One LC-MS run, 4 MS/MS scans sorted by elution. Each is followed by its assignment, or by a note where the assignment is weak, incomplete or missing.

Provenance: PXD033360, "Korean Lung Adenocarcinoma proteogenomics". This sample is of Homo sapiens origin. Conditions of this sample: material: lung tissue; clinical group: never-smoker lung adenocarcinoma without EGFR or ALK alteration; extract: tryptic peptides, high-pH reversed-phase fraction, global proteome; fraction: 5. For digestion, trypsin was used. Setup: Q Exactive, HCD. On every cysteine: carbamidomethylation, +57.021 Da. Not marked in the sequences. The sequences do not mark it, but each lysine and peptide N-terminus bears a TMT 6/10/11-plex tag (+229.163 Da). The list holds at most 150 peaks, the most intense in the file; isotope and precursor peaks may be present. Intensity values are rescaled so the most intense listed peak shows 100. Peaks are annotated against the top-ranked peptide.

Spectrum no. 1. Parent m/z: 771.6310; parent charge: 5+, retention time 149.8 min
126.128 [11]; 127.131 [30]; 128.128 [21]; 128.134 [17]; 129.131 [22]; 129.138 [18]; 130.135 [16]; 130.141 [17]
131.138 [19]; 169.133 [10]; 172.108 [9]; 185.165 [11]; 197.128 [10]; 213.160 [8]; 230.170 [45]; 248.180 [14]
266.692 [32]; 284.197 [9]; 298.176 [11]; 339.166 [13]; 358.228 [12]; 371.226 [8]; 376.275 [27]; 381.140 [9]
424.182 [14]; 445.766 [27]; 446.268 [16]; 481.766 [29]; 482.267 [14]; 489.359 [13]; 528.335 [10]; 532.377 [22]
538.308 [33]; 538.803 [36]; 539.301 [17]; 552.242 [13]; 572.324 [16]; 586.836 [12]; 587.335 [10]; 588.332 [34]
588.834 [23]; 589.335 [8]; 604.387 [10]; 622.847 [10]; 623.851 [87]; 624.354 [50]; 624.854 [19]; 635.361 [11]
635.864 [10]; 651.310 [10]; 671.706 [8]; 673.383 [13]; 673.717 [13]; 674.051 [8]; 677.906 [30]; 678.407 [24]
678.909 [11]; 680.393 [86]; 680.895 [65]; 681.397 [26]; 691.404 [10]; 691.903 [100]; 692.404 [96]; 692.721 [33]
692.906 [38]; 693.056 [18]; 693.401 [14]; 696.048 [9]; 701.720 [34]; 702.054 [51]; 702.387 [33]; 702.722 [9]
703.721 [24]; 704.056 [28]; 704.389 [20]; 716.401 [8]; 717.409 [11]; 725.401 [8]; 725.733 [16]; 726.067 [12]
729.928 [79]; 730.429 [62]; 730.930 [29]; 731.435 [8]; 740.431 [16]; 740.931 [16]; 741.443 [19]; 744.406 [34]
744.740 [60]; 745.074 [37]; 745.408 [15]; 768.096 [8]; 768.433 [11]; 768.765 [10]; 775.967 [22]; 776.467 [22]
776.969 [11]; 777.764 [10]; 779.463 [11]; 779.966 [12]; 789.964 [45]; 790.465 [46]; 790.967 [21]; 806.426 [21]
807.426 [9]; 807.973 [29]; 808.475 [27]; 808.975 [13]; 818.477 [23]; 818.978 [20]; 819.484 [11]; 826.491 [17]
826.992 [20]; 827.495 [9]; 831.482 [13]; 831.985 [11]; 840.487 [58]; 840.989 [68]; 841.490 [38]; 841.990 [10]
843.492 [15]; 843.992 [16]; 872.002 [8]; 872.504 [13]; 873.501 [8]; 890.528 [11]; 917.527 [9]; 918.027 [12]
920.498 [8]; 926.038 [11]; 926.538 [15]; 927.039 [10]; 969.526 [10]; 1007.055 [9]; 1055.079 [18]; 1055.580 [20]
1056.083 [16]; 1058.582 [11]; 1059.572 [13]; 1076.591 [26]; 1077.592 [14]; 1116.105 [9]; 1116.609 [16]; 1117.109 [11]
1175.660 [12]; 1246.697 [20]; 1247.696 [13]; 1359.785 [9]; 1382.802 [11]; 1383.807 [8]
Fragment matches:
376.275  y1+ +K
532.377  y2+ +R
266.692  y2++
890.528  y6+
445.766  y6++
1076.591  y8+ +GE
538.803  y8++
1175.660  y9+ +V
588.332  y9++
1246.697  y10+ +A
623.851  y10++
1359.785  y11+ +I
680.393  y11++
729.928  y12++ +V
779.463  y13++ +V
807.973  y14++ +G
843.492  y15++ +A
872.002  y16++ +G
358.228  b1+ +Q
528.335  b3+ +GL
691.404  b4+ +Y
806.426  b5+ +D
481.766  b6++ +R
538.308  b7++ +L
586.836  b8++ +P
635.361  b9++ +P
1382.802  b10+ +L
691.903  b10++
740.431  b11++ +P
789.964  b12++ +V
840.487  b13++ +T
917.527  b15++ +PG
717.409  y4-NH3+
1059.572  y8-NH3+
673.383  b4-H2O+
1058.582  b7-NH3+
831.482  b13-H2O++
169.133  internal-PV-CO
185.165  internal-VI-CO
197.128  internal-PV
213.160  internal-VI
284.197  internal-VIA
298.176  internal-PVT
230.170  cleaved tag
126.128  reporter
127.131  reporter
128.128  reporter
128.134  reporter
129.131  reporter
129.138  reporter
130.135  reporter
130.141  reporter
131.138  reporter
446.268  y6++ isotope
482.267  b6++ isotope
539.301  y8++ isotope
587.335  b8++ isotope
588.834  y9++ isotope
589.335  y9++ 2nd isotope
624.354  y10++ isotope
624.854  y10++ 2nd isotope
635.864  b9++ isotope
680.895  y11++ isotope
681.397  y11++ 2nd isotope
692.404  b10++ isotope
692.906  b10++ 2nd isotope
693.401  b10++ 3rd isotope
730.429  y12++ isotope
730.930  y12++ 2nd isotope
731.435  y12++ 3rd isotope
740.931  b11++ isotope
779.966  y13++ isotope
790.465  b12++ isotope
790.967  b12++ 2nd isotope
807.426  b5+ isotope
808.475  y14++ isotope
808.975  y14++ 2nd isotope
831.985  b13-H2O++ isotope
840.989  b13++ isotope
841.490  b13++ 2nd isotope
841.990  b13++ 3rd isotope
843.992  y15++ isotope
872.504  y16++ isotope
918.027  b15++ isotope
1077.592  y8+ isotope
1247.696  y10+ isotope
1383.807  b10+ isotope
First choice: QGLYDRLPPLPVTPGM[Oxidation]EGAGVVIAVGEGVSDRK at M+2 (75%); alternatively QGLYDRLPPLPVTP[Oxidation]GMEGAGVVIAVGEGVSDRK at M+2 (25%)
Taxon: Homo sapiens; Neutral mass: 3853.119 Da (M+2 peak)

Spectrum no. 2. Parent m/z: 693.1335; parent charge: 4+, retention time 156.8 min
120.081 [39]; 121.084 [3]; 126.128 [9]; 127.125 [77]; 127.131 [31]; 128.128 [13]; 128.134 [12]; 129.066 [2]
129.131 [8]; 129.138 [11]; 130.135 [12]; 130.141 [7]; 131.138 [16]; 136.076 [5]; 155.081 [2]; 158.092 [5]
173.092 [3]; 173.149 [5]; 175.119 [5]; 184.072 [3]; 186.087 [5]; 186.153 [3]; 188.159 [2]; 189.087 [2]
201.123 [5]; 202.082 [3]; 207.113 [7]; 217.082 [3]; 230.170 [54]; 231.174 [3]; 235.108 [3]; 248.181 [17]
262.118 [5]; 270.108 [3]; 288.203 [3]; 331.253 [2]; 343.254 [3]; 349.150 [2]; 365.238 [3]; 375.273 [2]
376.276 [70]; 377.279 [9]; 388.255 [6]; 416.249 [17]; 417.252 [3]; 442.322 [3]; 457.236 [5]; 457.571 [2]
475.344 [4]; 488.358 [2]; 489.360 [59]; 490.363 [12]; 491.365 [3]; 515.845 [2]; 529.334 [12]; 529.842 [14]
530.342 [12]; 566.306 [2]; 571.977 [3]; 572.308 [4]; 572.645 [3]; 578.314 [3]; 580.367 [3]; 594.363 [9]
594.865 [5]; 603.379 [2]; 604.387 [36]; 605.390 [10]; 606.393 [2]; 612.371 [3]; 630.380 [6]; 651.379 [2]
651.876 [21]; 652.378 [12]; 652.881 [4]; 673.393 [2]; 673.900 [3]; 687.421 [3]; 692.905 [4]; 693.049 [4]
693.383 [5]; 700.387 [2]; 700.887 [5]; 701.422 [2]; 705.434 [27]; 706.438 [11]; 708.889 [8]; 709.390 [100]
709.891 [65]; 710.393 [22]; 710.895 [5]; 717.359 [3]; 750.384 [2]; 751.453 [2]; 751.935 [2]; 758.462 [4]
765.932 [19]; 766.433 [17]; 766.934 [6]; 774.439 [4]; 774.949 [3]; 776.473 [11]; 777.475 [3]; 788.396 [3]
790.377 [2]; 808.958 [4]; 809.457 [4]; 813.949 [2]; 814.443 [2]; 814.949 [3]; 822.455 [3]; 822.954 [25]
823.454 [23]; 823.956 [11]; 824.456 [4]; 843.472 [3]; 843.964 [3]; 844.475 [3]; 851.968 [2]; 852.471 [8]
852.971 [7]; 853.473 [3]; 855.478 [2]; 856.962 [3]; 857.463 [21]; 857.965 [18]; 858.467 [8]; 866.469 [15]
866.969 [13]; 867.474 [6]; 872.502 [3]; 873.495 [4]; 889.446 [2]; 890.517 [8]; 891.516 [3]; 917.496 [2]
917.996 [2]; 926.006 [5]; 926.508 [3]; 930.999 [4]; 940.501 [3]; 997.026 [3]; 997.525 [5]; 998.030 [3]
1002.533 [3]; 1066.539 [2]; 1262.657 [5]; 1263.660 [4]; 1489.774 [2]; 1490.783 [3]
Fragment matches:
376.276  y1+ +K
489.360  y2+ +L
604.387  y3+ +D
705.434  y4+ +T
776.473  y5+ +A
890.517  y6+ +N
416.249  b1+ +W
529.334  b2+ +I
630.380  b3+ +T
701.422  b4+ +A
529.842  b5++ +K
594.363  b6++ +E
651.876  b7++ +D
709.390  b8++ +D
765.932  b9++ +L
822.954  b10++ +N
866.469  b11++ +S
997.026  b13++ +FN
687.421  y4-H2O+
758.462  y5-H2O+
872.502  y6-H2O+
873.495  y6-NH3+
612.371  b3-H2O+
700.387  b8-H2O++
813.949  b10-H2O++
857.463  b11-H2O++
930.999  b12-H2O++
388.255  a1+
155.081  internal-TA-H2O
158.092  internal-NA-CO
173.092  internal-TA
184.072  internal-NS-H2O
186.087  internal-NA
189.087  internal-TD-CO
202.082  internal-NS
207.113  internal-SF-CO
217.082  internal-TD
235.108  internal-SF
262.118  internal-FN
349.150  internal-NSF
717.359  internal-KEDD
120.081  imm. F
230.170  cleaved tag
126.128  reporter
127.125  reporter
127.131  reporter
128.128  reporter
128.134  reporter
129.131  reporter
129.138  reporter
130.135  reporter
130.141  reporter
131.138  reporter
121.084  imm. F isotope
231.174  cleaved tag isotope
377.279  y1+ isotope
417.252  b1+ isotope
490.363  y2+ isotope
491.365  y2+ 2nd isotope
530.342  b5++ isotope
594.865  b6++ isotope
605.390  y3+ isotope
606.393  y3+ 2nd isotope
652.378  b7++ isotope
652.881  b7++ 2nd isotope
700.887  b8-H2O++ isotope
706.438  y4+ isotope
709.891  b8++ isotope
710.393  b8++ 2nd isotope
710.895  b8++ 3rd isotope
766.433  b9++ isotope
766.934  b9++ 2nd isotope
777.475  y5+ isotope
823.454  b10++ isotope
823.956  b10++ 2nd isotope
824.456  b10++ 3rd isotope
857.965  b11-H2O++ isotope
858.467  b11-H2O++ 2nd isotope
866.969  b11++ isotope
867.474  b11++ 2nd isotope
891.516  y6+ isotope
997.525  b13++ isotope
998.030  b13++ 2nd isotope
First choice: WITAKEDDLNSFNATDLK at M+1 (99%)
Formula: C116[13C]12H201N26[15N]3O38; Taxon: Homo sapiens; Neutral mass: 2768.505 Da (M+1 peak)

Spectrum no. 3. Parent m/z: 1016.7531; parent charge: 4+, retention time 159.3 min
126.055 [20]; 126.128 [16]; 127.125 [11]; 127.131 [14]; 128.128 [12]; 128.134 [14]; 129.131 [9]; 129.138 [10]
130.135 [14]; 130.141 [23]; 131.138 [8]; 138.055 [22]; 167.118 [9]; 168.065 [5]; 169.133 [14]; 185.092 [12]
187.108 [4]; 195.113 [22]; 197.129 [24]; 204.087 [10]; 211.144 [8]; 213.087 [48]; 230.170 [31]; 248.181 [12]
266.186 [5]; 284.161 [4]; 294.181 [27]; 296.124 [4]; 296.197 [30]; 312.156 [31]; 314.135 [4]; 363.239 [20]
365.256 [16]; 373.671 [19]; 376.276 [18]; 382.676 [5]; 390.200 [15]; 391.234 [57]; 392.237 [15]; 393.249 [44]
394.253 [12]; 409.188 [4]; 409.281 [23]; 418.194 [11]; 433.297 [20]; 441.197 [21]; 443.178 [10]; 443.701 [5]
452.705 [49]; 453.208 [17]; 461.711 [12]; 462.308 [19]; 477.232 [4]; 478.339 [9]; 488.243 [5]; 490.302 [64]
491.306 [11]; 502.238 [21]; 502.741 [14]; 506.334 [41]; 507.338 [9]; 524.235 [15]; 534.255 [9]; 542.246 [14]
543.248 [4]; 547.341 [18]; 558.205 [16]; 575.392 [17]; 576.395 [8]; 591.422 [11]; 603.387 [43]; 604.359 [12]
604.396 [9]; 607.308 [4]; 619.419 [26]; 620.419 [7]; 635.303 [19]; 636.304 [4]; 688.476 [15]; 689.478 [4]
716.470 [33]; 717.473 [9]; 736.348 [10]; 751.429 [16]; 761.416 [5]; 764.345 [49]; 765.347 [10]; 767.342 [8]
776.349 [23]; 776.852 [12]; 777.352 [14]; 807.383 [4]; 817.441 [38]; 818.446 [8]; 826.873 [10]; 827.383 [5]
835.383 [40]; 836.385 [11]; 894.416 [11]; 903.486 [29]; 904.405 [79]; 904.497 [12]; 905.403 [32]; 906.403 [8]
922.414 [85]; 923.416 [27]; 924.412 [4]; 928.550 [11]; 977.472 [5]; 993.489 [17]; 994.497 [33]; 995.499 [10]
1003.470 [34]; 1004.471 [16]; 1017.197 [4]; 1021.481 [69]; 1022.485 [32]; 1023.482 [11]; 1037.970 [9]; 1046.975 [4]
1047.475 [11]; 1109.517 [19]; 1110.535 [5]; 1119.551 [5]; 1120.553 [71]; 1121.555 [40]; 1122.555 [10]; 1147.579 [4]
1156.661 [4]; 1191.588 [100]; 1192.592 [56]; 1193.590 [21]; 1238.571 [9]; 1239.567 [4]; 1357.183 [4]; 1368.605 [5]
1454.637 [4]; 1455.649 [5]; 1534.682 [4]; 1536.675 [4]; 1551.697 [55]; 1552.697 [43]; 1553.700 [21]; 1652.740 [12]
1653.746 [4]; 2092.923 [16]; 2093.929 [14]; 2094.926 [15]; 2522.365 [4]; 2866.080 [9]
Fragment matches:
376.276  y1+ +K
433.297  y2+ +G
547.341  y3+ +N
604.359  y4+ +G
751.429  y5+ +F
390.200  b1+ +C
477.232  b2+ +S
534.255  b3+ +G
635.303  b4+ +T
764.345  b5+ +E
835.383  b6+ +A
922.414  b7+ +S
1021.481  b8+ +V
1120.553  b9+ +V
1191.588  b10+ +A
994.497  y7-CH4SO+
1238.571  y9-CH4SO+
1454.637  y11-CH4SO+
1551.697  y12-CH4SO+
1652.740  y13-CH4SO+
2092.923  y17-CH4SO+
904.405  b7-H2O+
1003.470  b8-H2O+
607.308  a4+
736.348  a5+
807.383  a6+
894.416  a7+
993.489  a8+
294.181  internal-PPV
296.124  internal-PSE-H2O
296.197  internal-PVV
312.156  internal-PDV
314.135  internal-PSE
391.234  internal-PPPV
393.249  internal-PPVV
409.281  internal-PVVL
441.197  internal-PDVE
443.178  internal-PSEE
490.302  internal-PPPVV
506.334  internal-PPVVL
542.246  internal-PDVET
558.205  internal-PSEED
603.387  internal-PPPVVL
619.419  internal-PPVVLL
230.170  cleaved tag
126.128  reporter
127.125  reporter
127.131  reporter
128.128  reporter
128.134  reporter
129.131  reporter
129.138  reporter
130.135  reporter
130.141  reporter
131.138  reporter
392.237  internal-PPPV isotope
394.253  internal-PPVV isotope
491.306  internal-PPPVV isotope
507.338  internal-PPVVL isotope
543.248  internal-PDVET isotope
604.396  internal-PPPVVL isotope
620.419  internal-PPVVLL isotope
636.304  b4+ isotope
765.347  b5+ isotope
836.385  b6+ isotope
905.403  b7-H2O+ isotope
906.403  b7-H2O+ 2nd isotope
923.416  b7+ isotope
924.412  b7+ 2nd isotope
995.499  y7-CH4SO+ isotope
1004.471  b8-H2O+ isotope
1022.485  b8+ isotope
1023.482  b8+ 2nd isotope
1121.555  b9+ isotope
1122.555  b9+ 2nd isotope
1192.592  b10+ isotope
1193.590  b10+ 2nd isotope
1239.567  y9-CH4SO+ isotope
1455.649  y11-CH4SO+ isotope
1552.697  y12-CH4SO+ isotope
1553.700  y12-CH4SO+ 2nd isotope
1653.746  y13-CH4SO+ isotope
2093.929  y17-CH4SO+ isotope
2094.926  y17-CH4SO+ 2nd isotope
First choice: CSGTEASVVAPPPVVLLPDVETPSEEDCM[Oxidation]FGNGK at M+1 (70%)
Neutral mass: 4062.983 Da (M+1 peak)

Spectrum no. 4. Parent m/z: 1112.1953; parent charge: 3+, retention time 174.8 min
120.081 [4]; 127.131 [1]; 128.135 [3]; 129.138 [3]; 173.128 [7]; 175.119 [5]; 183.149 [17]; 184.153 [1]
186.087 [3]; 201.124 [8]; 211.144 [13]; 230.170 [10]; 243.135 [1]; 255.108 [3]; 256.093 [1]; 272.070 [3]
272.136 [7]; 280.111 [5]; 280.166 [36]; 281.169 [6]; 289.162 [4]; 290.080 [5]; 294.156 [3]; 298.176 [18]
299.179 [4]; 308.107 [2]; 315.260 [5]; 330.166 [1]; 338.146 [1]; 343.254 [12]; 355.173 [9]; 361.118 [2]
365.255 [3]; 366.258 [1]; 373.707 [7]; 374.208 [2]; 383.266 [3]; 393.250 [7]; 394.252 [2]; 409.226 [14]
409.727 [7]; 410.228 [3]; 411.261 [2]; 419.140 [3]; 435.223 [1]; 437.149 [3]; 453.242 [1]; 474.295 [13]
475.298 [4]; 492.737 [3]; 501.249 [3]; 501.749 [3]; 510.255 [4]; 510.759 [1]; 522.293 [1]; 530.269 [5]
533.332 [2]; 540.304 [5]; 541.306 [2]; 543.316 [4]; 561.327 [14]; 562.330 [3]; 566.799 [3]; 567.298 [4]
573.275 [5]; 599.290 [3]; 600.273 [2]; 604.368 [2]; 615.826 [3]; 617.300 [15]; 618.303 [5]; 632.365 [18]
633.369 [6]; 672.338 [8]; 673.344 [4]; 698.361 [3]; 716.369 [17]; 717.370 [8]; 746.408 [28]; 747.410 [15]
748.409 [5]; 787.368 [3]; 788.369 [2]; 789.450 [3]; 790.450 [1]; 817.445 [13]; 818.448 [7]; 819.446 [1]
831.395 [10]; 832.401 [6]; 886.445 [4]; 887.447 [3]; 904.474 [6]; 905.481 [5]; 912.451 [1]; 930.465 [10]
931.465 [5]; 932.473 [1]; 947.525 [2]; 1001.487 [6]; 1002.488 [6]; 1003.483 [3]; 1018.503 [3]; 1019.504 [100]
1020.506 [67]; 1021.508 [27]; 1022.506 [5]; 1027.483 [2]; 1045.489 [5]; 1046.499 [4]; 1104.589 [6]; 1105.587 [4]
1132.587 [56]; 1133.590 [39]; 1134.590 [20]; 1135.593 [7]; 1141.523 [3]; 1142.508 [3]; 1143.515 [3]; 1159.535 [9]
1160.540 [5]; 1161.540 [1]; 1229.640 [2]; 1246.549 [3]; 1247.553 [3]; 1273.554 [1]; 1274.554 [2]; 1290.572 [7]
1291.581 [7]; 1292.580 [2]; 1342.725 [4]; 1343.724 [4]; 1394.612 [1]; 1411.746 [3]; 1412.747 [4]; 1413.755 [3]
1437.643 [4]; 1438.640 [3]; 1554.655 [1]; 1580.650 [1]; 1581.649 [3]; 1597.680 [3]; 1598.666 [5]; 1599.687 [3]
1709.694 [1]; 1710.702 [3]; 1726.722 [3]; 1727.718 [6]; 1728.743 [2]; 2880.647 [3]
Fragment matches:
175.119  y1+ +R
289.162  y2+ +N
343.254  b1+ +L
474.295  b2+ +M
561.327  b3+ +S
632.365  b4+ +A
746.408  b5+ +N
817.445  b6+ +A
904.474  b7+ +S
1019.504  b8+ +D
1132.587  b9+ +L
1229.640  b10+ +P
1342.725  b11+ +L
272.136  y2-NH3+
1290.572  y12-CH4SO+
1437.643  y13-CH4SO+
1597.680  y14-CH4SO+
1726.722  y15-CH4SO+
543.316  b3-H2O+
1001.487  b8-H2O+
1411.746  b12-H2O+
315.260  a1+
533.332  a3+
604.368  a4+
789.450  a6+
1104.589  a9+
173.128  internal-LS-CO
183.149  internal-LP-CO
186.087  internal-AN
201.124  internal-LS
211.144  internal-LP
243.135  internal-IE
272.070  internal-EC-H2O
280.111  internal-CF-CO
280.166  internal-PLS-H2O
290.080  internal-EC
298.176  internal-PLS
308.107  internal-CF
330.166  internal-SIE
411.261  internal-LPLS
419.140  internal-ECF-H2O
437.149  internal-ECF
540.304  internal-PLSIE
120.081  imm. F
230.170  cleaved tag
127.131  reporter
128.135  reporter
129.138  reporter
184.153  internal-LP-CO isotope
281.169  internal-PLS-H2O isotope
299.179  internal-PLS isotope
475.298  b2+ isotope
541.306  internal-PLSIE isotope
562.330  b3+ isotope
633.369  b4+ isotope
747.410  b5+ isotope
748.409  b5+ 2nd isotope
790.450  a6+ isotope
818.448  b6+ isotope
819.446  b6+ 2nd isotope
905.481  b7+ isotope
1002.488  b8-H2O+ isotope
1003.483  b8-H2O+ 2nd isotope
1020.506  b8+ isotope
1021.508  b8+ 2nd isotope
1022.506  b8+ 3rd isotope
1105.587  a9+ isotope
1133.590  b9+ isotope
1134.590  b9+ 2nd isotope
1135.593  b9+ 3rd isotope
1291.581  y12-CH4SO+ isotope
1292.580  y12-CH4SO+ 2nd isotope
1343.724  b11+ isotope
1412.747  b12-H2O+ isotope
1413.755  b12-H2O+ 2nd isotope
1438.640  y13-CH4SO+ isotope
1727.718  y15-CH4SO+ isotope
First choice: LMSANASDLPLSIECFM[Oxidation]NDVDVSGTMNR at M+2 (70%); alternatively LMSANASDLPLSIECFMNDVDVSGTM[Oxidation]NR at M+2 (15%)
Taxon: Homo sapiens; Neutral mass: 3333.564 Da (M+2 peak)